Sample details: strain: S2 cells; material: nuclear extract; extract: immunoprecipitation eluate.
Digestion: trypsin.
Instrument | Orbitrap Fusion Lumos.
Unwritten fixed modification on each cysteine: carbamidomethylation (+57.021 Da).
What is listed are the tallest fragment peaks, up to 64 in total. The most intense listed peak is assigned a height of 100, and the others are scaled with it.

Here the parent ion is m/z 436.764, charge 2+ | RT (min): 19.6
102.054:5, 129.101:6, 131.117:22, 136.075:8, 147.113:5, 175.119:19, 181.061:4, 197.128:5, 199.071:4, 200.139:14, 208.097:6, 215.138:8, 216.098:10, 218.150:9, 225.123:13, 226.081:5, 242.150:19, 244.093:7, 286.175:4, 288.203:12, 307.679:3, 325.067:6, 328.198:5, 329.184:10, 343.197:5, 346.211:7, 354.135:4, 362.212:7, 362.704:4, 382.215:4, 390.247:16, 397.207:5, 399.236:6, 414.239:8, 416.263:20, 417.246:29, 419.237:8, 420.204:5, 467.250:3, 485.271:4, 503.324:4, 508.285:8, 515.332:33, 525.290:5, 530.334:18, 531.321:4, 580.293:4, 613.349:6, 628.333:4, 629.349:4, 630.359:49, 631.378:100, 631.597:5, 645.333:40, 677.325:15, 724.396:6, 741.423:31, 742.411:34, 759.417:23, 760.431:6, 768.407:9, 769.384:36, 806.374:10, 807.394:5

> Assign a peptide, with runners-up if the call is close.
LQTLAQAK [99%]

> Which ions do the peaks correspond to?
y6+	631.38
y7-NH3+	742.41
y7-H2O+	741.42
y4+	417.25
b2+	242.15
y5+	530.33
y2-H2O+	200.14
b2-NH3+	225.12
y3-NH3+	329.18
y2+	218.15
y3+	346.21
y1-H2O+	129.10
y4-H2O+	399.24
b3+	343.20
y3-H2O+	328.20
y1+	147.11
internal-TLA	286.18
y6-NH3++	307.68

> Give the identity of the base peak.
Ion: y6+. m/z: 631.378. Corresponds to the last 6 residues (TLAQAK), charge 1+.